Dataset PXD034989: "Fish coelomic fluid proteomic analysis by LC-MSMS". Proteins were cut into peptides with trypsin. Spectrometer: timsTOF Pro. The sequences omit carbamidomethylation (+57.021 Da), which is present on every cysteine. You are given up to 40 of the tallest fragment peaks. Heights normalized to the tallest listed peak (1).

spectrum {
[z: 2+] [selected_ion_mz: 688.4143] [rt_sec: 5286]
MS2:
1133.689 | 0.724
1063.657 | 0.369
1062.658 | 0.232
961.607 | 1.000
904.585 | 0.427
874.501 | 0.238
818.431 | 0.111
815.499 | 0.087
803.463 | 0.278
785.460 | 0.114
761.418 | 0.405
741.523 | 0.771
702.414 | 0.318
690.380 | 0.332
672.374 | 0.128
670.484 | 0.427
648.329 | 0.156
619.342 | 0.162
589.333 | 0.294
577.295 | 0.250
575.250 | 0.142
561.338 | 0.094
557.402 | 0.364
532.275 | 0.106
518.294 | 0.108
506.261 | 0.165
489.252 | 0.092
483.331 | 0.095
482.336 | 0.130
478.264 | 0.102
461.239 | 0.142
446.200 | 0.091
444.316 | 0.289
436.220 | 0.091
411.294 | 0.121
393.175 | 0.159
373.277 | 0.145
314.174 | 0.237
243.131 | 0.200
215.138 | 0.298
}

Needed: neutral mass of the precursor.
Evaluating 2 × (m/z − 1.00728) gives 1374.814 Da.

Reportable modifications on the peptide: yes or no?
Modifications to report: none.

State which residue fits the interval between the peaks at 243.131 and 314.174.
For a gap of 71.043, the match is alanine (A), with residue mass 71.037.

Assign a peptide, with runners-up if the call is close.
LEATGYALLALIK, probability 99%

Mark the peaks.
[(373.277, "y3"), (444.316, "y4"), (557.402, "y5"), (670.484, "y6"), (741.523, "y7"), (904.585, "y8"), (961.607, "y9"), (1062.658, "y10"), (1133.689, "y11"), (243.131, "b2"), (314.174, "b3"), (215.138, "a2"), (393.175, "int. ATGY"), (411.294, "int. LLAL")]